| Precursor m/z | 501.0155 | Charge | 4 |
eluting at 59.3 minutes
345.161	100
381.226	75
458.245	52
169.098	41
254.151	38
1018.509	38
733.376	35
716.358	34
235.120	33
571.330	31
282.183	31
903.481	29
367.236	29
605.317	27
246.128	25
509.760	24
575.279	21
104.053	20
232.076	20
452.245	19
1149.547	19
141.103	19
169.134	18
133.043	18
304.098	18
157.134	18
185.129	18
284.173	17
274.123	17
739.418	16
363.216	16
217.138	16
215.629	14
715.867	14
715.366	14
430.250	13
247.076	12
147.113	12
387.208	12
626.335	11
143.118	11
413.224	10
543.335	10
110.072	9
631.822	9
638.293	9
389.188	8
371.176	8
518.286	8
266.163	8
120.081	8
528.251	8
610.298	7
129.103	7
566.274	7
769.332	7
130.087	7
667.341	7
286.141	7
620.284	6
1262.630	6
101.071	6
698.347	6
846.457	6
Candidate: IAC[Carbamidomethyl]ILPALMDGIQSHPHK 99%
Modifications: carbamidomethylation on C3; Calculated monoisotopic mass: 2000.0336 Da; Intensity explained: 81%; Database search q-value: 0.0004; Measured neutral mass: 2000.033 Da; Order taken from the database: I1-A2
Fragment assignments:
- 101.071: Imm-Q
- 104.053: Imm-M
- 110.072: Imm-H
- 129.103: y1-H2O
- 130.087: y1-NH3
- 133.043: Imm-C(cam)
- 141.103: internal-PA-CO
- 147.113: y1
- 157.134: a2
- 169.098: internal-PA
- 185.129: b2
- 232.076: internal-AC[Carbamidomethyl]
- 235.120: internal-HP
- 246.128: internal-C[Carbamidomethyl]I-CO
- 247.076: internal-MD
- 266.163: y2-H2O
- 274.123: internal-C[Carbamidomethyl]I
- 282.183: internal-LPA
- 284.173: y2
- 286.141: internal-DGI
- 304.098: internal-MDG
- 345.161: b3
- 363.216: y3-H2O
- 381.226: y3
- 387.208: internal-C[Carbamidomethyl]IL
- 413.224: internal-PALM
- 430.250: a4
- 452.245: y8^2
- 458.245: b4
- 509.760: y9^2
- 518.286: y4
- 528.251: internal-PALMD
- 543.335: a5
- 566.274: y10-H2O^2
- 571.330: b5
- 575.279: y10^2
- 605.317: y5
- 631.822: y11^2
- 667.341: y12^2
- 715.366: y6-H2O
- 715.867: y13^2
- 733.376: y6
- 739.418: b7
- 846.457: y7
- 903.481: y8
- 1018.509: y9
- 1149.547: y10
- 1262.630: y11

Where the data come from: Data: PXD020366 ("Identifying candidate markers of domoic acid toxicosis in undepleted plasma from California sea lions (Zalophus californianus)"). The specimen is from Zalophus californianus. Sample details: material: plasma, undepleted. Digestion: trypsin. Note that the instrument was Orbitrap Fusion Lumos.